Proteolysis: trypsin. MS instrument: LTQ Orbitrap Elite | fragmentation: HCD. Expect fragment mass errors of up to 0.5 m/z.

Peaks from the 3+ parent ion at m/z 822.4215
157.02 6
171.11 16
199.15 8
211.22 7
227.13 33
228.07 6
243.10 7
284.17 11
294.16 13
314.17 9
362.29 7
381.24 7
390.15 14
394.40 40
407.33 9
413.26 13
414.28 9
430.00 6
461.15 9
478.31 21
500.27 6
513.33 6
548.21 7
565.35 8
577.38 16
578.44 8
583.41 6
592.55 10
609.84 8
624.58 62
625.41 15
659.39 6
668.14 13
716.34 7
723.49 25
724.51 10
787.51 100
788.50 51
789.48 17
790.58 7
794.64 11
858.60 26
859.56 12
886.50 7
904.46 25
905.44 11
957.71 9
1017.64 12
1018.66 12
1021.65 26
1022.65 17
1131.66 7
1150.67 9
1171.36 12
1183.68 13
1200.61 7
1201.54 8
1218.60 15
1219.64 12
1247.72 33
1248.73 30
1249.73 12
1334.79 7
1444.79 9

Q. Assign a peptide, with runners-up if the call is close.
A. VALESTSTDINSPEYAPIVALM[+15.9949]K
Certainty: 99%

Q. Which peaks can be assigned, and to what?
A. [(294.16, "y2"), (407.33, "y3"), (478.31, "y4"), (577.38, "y5"), (787.51, "y7"), (394.40, "y7++"), (858.60, "y8"), (430.00, "y8++"), (1021.65, "y9"), (1150.67, "y10"), (1247.72, "y11"), (624.58, "y11++"), (1334.79, "y12"), (668.14, "y12++"), (1183.68, "y22++"), (171.11, "b2"), (284.17, "b3"), (413.26, "b4"), (500.27, "b5"), (904.46, "b9"), (1017.64, "b10"), (1131.66, "b11"), (1218.60, "b12"), (609.84, "b12++"), (1444.79, "b14"), (390.15, "y3-NH3"), (583.41, "b6-H2O"), (886.50, "b9-H2O"), (1200.61, "b12-H2O"), (1201.54, "b12-NH3"), (578.44, "y5 isotope"), (788.50, "y7 isotope"), (859.56, "y8 isotope"), (905.44, "b9 isotope"), (1022.65, "y9 isotope"), (1219.64, "b12 isotope"), (1248.73, "y11 isotope")]

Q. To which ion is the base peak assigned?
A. What appears at m/z 787.51 is y7, namely the last 7 residues (PIVALMK), charge 1+.